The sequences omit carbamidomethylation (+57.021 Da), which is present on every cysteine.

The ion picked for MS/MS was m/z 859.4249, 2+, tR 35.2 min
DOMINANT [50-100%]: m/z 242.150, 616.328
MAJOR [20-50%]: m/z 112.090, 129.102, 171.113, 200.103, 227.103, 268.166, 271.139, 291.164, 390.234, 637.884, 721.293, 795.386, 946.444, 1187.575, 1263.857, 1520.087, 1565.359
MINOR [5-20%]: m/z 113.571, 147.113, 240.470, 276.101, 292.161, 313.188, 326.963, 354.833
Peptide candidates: {"IGAAAM[+15.9949]GALSENPEVSGK": 0.99}
PTMs: oxidation on M6
Backbone bonds with an ion: 8 of 17
Protein: H+transporting two-sector ATPase subunit C (TPE_1790, S6A8R0)
Order taken from the database: I1-G2, A5-L9, S10-N12, P13-E14, S16-G17
Peak identities: 147.113 -> y1+; 291.164 -> y3+; 390.234 -> y4+; 616.328 -> y6+; 946.444 -> y9+; 171.113 -> b2+; 242.150 -> b3+; 313.188 -> b4+; 129.102 -> y1-H2O+; 200.103 -> int. GAA; 227.103 -> int. PE; 271.139 -> int. GAAA; 276.101 -> int. AM[+15.9949]G

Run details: Experimental condition: organism: Treponema pedis; material: cell pellet. Proteolysis: trypsin. These spectra were measured on Q Exactive.